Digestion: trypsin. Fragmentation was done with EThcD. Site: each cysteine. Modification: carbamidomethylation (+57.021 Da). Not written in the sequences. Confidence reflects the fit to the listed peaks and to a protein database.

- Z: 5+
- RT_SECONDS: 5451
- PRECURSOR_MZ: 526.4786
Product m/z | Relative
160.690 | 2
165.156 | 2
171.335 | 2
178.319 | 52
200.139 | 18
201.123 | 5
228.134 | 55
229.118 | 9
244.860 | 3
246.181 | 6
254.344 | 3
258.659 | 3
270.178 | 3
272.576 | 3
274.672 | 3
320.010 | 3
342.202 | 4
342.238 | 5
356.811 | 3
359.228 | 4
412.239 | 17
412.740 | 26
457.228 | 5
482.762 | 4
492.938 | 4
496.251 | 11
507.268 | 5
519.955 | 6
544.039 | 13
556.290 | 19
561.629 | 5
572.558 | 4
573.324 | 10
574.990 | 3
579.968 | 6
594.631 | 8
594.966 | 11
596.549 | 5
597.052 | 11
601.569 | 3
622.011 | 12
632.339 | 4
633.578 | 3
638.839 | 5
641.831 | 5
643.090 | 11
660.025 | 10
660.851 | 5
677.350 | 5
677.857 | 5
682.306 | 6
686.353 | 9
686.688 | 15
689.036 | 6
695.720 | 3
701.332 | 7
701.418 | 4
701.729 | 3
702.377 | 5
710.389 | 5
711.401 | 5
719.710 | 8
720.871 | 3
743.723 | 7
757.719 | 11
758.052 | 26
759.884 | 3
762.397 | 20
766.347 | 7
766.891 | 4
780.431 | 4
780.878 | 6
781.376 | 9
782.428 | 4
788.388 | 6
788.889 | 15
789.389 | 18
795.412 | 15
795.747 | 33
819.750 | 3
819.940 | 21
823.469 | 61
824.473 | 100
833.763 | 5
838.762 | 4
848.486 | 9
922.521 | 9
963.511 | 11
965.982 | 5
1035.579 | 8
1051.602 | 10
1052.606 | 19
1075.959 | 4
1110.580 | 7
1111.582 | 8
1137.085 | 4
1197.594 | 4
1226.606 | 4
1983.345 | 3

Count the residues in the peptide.
The peptide has 23 residues.

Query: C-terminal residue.
K = lysine.

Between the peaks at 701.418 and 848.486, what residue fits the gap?
A residue mass of 147.068, that of phenylalanine (F), matches the observed gap of 147.068.

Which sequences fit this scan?
VELDVKFDFDKSVVKPNSYGDVK (confidence 0.99)

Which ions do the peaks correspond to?
z21^3 isotope 795.747 | z20^3 isotope 758.052 | c14^2 819.940 | c20^3 762.397 | z18^3 isotope 686.688 | z21^3 795.412 | c16^3 622.011 | z9^2 496.251 | c8 963.511 | z16^3 isotope 594.966 | z20^3 757.719 | c17^3 660.025 | c5 573.324 | b2 229.118 | z18^3 686.353 | c7 848.486 | z16^3 594.631 | c9 isotope 1111.582 | z7 766.347 | c9 1110.580 | y2 246.181 | c18^3 689.036 | y13-NH3^2 702.377 | c22^3 833.763 | y15^3 561.629 | a2 201.123 | z14^3 507.268 | c11^2 isotope 677.857 | b4 457.228 | z12^2 638.839 | c11^2 677.350 | b3 342.202 | c6 701.418 | c3 359.228 | c12^2 720.871

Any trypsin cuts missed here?
Yes; the enzyme missed 2, after K6 and K11.